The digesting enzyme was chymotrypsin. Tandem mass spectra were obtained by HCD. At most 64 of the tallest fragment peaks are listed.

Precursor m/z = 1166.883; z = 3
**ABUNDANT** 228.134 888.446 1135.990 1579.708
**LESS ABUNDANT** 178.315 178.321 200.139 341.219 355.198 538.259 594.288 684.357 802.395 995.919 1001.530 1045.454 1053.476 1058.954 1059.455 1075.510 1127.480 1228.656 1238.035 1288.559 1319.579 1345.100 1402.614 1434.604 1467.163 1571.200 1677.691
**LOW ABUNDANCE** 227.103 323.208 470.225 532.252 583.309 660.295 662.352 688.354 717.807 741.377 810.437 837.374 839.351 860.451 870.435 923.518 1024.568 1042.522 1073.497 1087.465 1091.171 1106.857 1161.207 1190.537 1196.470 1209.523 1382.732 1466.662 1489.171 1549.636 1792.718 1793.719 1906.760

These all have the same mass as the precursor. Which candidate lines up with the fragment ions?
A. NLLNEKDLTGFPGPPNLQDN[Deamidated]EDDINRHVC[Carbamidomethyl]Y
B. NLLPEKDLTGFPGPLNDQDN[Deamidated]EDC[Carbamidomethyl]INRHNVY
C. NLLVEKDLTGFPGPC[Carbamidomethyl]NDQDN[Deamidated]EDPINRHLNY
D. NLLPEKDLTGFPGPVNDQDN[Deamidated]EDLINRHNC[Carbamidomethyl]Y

B. Series b and y, matched ions: 4 for A, 32 for B, 3 for C and 17 for D.

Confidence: 99%
Peak assignments:
mz,ion
1135.990,y(19)++
228.134,b(2)+
1579.708,y(27)++
200.139,a(2)+
341.219,b(3)+
1053.476,y(27)+++
1228.656,b(11)+
1127.480,y(19)-NH3++
1571.200,y(27)-NH3++
1075.510,y(8)+
355.198,int PEK
1059.455,y(17)++ isotope
802.395,y(6)+
1467.163,y(25)++ isotope
1319.579,y(10)+
1238.035,y(21)++
1058.954,y(17)++
684.357,int PEKDLT
594.288,int PGPLND
1288.559,y(22)++
1677.691,y(13)+
1434.604,y(11)+
1402.614,y(24)++
538.259,y(8)++
1345.100,y(23)++
1190.537,y(9)+
583.309,int PEKDL
1161.207,parent-NH3+++
470.225,int PEKD
1209.523,y(20)++
688.354,y(5)+
1091.171,y(28)+++
1906.760,y(15)+
717.807,y(11)++
1549.636,y(12)+
1793.719,y(14)+ isotope
839.351,y(13)++
1466.662,y(25)++
810.437,b(7)+
1024.568,b(9)+
532.252,y(4)+
323.208,b(3)-H2O+
227.103,int PE
923.518,b(8)+
1087.465,y(18)++
1382.732,b(13)+
660.295,y(10)++
1792.718,y(14)+